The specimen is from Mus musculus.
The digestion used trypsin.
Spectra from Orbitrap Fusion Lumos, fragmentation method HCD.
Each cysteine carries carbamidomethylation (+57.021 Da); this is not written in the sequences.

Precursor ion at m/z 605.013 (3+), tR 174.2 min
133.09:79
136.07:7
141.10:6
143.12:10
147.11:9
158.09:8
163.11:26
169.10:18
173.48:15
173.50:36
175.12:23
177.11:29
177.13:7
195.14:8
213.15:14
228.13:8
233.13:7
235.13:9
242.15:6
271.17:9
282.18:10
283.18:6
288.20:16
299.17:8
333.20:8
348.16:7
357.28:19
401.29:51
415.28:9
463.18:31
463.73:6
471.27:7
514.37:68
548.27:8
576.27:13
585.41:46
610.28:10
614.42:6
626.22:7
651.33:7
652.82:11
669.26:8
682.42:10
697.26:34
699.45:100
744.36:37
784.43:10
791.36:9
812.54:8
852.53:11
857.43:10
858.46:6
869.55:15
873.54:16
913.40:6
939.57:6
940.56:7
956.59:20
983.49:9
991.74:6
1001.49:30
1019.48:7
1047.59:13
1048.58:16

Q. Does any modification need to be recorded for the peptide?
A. The answer is no.

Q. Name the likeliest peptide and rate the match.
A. APLPYSDISGLNALLLR [99%]

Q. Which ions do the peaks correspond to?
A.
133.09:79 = unassigned
136.07:7 = Y immonium
141.10:6 = a2
143.12:10 = unassigned
147.11:9 = unassigned
158.09:8 = y1-NH3
163.11:26 = unassigned
169.10:18 = b2
173.48:15 = unassigned
173.50:36 = unassigned
175.12:23 = y1
177.11:29 = unassigned
177.13:7 = unassigned
195.14:8 = unassigned
213.15:14 = unassigned
228.13:8 = LN internal
233.13:7 = unassigned
235.13:9 = unassigned
242.15:6 = unassigned
271.17:9 = y2-NH3
282.18:10 = b3
283.18:6 = unassigned
288.20:16 = y2
299.17:8 = LNA internal
333.20:8 = unassigned
348.16:7 = PYS internal
357.28:19 = unassigned
401.29:51 = y3
415.28:9 = unassigned
463.18:31 = PYSD internal
463.73:6 = unassigned
471.27:7 = unassigned
514.37:68 = y4
548.27:8 = unassigned
576.27:13 = PYSDI internal
585.41:46 = y5
610.28:10 = unassigned
614.42:6 = unassigned
626.22:7 = unassigned
651.33:7 = unassigned
652.82:11 = unassigned
669.26:8 = unassigned
682.42:10 = y6-NH3
697.26:34 = unassigned
699.45:100 = y6
744.36:37 = b7
784.43:10 = unassigned
791.36:9 = unassigned
812.54:8 = y7
852.53:11 = y8-NH3
857.43:10 = b8
858.46:6 = unassigned
869.55:15 = y8
873.54:16 = unassigned
913.40:6 = unassigned
939.57:6 = y9-NH3
940.56:7 = unassigned
956.59:20 = y9
983.49:9 = b10-H2O
991.74:6 = unassigned
1001.49:30 = b10
1019.48:7 = unassigned
1047.59:13 = unassigned
1048.58:16 = unassigned

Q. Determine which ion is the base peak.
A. The annotation at m/z 699.45 is y6, which stands for the last 6 residues (NALLLR), charge 1+.

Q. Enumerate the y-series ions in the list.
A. y1, y2, y3, y4, y5, y6, y7, y8 and y9.

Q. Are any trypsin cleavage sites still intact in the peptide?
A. Zero.